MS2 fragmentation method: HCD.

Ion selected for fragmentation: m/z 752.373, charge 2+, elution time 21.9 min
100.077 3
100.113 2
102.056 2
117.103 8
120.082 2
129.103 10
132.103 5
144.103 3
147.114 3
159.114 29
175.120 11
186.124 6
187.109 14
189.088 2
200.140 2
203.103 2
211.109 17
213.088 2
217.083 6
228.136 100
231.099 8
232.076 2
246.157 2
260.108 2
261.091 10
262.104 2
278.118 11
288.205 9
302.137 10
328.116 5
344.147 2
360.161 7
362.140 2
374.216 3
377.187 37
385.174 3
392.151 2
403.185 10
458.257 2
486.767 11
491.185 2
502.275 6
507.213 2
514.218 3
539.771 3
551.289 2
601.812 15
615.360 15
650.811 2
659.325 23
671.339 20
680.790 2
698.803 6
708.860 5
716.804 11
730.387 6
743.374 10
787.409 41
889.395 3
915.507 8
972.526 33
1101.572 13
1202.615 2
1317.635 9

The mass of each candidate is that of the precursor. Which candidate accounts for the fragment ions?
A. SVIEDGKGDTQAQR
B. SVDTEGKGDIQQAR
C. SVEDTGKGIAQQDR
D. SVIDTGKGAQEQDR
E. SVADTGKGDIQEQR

B

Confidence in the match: near certain
What each peak is: {"E immonium": 102.056, "a2": 159.114, "y1": 175.120, "int(GK)": 186.124, "b2": 187.109, "int(DT-CO)": 189.088, "int(TE-CO)": 203.103, "int(TE-H2O)": 213.088, "int(DT)": 217.083, "int(TE)": 231.099, "y2": 246.157, "b3": 302.137, "y3": 374.216, "b4-H2O": 385.174, "b4": 403.185, "y8^2": 458.257, "y9^2": 486.767, "y4": 502.275, "b5-H2O": 514.218, "y10^2": 551.289, "y11^2": 601.812, "y5": 615.360, "y12-NH3^2": 650.811, "y12^2": 659.325, "y13^2": 708.860, "y6": 730.387, "prec-H2O^2": 743.374, "y7": 787.409, "b9": 889.395, "y8": 915.507, "y9": 972.526, "y10": 1101.572, "y11": 1202.615, "y12": 1317.635}